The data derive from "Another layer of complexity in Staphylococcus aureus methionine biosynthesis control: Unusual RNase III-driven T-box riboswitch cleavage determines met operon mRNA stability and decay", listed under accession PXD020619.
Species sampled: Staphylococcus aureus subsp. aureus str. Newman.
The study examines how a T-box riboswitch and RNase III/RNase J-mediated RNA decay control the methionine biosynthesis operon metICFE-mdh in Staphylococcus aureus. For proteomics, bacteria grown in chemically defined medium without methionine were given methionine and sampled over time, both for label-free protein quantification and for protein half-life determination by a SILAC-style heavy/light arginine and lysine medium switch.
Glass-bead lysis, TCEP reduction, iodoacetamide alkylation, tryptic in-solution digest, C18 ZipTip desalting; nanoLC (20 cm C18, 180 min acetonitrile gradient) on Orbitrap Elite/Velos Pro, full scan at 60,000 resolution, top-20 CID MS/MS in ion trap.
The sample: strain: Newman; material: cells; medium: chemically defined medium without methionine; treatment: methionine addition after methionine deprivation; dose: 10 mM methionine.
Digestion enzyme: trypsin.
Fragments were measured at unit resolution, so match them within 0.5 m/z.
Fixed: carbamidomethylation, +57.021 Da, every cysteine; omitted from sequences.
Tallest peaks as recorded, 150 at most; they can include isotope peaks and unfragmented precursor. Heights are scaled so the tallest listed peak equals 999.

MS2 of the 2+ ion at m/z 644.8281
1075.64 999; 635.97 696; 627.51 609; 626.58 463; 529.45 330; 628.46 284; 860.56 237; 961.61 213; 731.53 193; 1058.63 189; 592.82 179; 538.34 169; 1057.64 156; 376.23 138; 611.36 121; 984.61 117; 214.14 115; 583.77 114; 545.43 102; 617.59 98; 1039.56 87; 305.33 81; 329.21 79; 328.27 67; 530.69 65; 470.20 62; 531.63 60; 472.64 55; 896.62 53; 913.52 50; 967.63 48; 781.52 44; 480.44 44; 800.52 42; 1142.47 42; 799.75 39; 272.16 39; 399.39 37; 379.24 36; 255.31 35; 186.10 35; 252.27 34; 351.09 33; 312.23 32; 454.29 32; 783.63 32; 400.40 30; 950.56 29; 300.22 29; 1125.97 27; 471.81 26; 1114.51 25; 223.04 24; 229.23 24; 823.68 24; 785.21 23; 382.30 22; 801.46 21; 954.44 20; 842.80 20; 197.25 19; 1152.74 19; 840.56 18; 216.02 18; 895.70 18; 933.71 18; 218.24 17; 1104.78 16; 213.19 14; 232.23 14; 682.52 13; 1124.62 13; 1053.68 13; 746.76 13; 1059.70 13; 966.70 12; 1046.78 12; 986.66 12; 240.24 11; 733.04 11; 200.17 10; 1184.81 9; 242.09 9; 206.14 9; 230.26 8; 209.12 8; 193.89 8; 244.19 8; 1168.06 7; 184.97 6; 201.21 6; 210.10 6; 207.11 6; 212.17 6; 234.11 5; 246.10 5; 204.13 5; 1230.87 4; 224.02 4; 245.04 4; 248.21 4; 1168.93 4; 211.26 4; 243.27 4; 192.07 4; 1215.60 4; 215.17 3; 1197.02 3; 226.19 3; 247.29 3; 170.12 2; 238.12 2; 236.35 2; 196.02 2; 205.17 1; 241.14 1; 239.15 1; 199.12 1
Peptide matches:
#1 NVNTENQIASAK	high, 99%
Formula: C52H89N17O21
Theoretical neutral mass: 1287.6419 Da
Organism: Staphylococcus aureus
Precursor neutral mass: 1287.642 Da
Termini: one end was not made by the enzyme
Ion assignments: 1075.64 [y10], 635.97 [parent-H2O^2], 529.45 [y10-H2O^2], 860.56 [y8], 961.61 [y9], 731.53 [y7], 1058.63 [y10-NH3], 538.34 [y10^2], 1057.64 [y10-H2O], 376.23 [y4], 984.61 [b9], 214.14 [b2], 617.59 [y6], 305.33 [y3], 328.27 [b3], 896.62 [b8-NH3], 913.52 [b8], 967.63 [b9-NH3], 800.52 [b7], 801.46 [b7 13C], 1059.70 [y10-NH3 13C]